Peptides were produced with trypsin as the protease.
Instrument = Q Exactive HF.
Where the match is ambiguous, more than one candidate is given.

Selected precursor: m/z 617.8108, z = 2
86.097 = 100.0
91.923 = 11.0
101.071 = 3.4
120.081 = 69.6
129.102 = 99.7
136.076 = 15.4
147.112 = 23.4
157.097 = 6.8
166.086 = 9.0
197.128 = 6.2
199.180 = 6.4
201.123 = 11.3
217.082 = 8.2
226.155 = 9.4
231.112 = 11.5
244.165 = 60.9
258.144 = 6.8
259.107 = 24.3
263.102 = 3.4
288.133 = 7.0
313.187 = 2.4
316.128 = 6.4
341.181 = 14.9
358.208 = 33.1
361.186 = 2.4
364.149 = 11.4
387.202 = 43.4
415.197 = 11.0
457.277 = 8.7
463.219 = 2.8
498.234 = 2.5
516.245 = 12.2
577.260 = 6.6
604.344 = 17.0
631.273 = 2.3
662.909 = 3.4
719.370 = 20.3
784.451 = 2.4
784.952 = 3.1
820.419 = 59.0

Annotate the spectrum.
* 101.071 = immonium Q
* 120.081 = immonium F
* 129.102 = y1-H2O
* 147.112 = y1
* 157.097 = GV internal
* 201.123 = VT internal
* 217.082 = TD internal
* 226.155 = y2-H2O
* 231.112 = a2
* 244.165 = y2
* 258.144 = GVT internal
* 259.107 = b2
* 263.102 = DF internal
* 288.133 = a3
* 316.128 = b3
* 341.181 = y3-NH3
* 358.208 = y3
* 361.186 = FVN internal
* 364.149 = TDF internal
* 387.202 = a4
* 415.197 = b4
* 457.277 = y4
* 463.219 = VTDF internal
* 498.234 = b5-H2O
* 516.245 = b5
* 604.344 = y5
* 631.273 = b6
* 719.370 = y6
* 820.419 = y7

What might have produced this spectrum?
[Gln->pyro-Glu]-QFGVTDFVNPK, 99%